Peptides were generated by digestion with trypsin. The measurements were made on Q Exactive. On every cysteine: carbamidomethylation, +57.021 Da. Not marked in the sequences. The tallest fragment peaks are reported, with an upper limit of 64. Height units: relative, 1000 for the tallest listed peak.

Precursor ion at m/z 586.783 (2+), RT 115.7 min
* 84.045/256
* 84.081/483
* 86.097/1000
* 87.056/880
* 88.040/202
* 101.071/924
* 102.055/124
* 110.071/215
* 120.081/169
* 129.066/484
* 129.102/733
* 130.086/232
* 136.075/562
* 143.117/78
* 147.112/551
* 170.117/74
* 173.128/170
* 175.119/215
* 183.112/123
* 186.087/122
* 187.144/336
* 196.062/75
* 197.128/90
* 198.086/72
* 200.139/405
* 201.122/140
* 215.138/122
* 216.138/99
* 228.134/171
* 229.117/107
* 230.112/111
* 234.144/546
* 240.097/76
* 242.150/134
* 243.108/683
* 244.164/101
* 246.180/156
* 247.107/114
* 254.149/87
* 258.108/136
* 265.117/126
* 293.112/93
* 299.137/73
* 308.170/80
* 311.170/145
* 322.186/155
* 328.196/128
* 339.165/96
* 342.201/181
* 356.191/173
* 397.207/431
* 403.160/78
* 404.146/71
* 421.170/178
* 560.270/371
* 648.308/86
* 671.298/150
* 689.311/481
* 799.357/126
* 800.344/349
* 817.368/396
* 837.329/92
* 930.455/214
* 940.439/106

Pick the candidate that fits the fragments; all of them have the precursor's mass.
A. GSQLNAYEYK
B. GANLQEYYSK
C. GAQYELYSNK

(B)
How many b and y ions match? 1 for A, 10 for B and 2 for C.

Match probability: 0.99
Interpreted peaks:
| m/z | ion |
|---|---|
| 86.10 | imm L/I |
| 101.07 | a(2) |
| 87.06 | imm N |
| 129.10 | y(1)-H2O |
| 243.11 | b(3) |
| 136.08 | imm Y |
| 147.11 | y(1) |
| 234.14 | y(2) |
| 129.07 | b(2) |
| 84.08 | imm K-NH3 |
| 689.31 | y(5) |
| 397.21 | y(3) |
| 200.14 | internal NL-CO |
| 817.37 | y(6) |
| 560.27 | y(4) |
| 800.34 | y(6)-NH3 |
| 84.05 | imm E-H2O |
| 130.09 | y(1)-NH3 |
| 930.46 | y(7) |
| 421.17 | internal QEY |
| 356.19 | b(4) |
| 228.13 | internal NL |
| 671.30 | y(5)-H2O |
| 258.11 | internal QE |
| 242.15 | internal LQ |
| 328.20 | a(4) |
| 799.36 | y(6)-H2O |
| 265.12 | internal EY-CO |
| 102.06 | imm E |
| 186.09 | internal AN |
| 230.11 | internal QE-CO |
| 339.17 | b(4)-NH3 |
| 293.11 | internal EY |
| 403.16 | internal QEY-H2O |
| 240.10 | internal QE-H2O |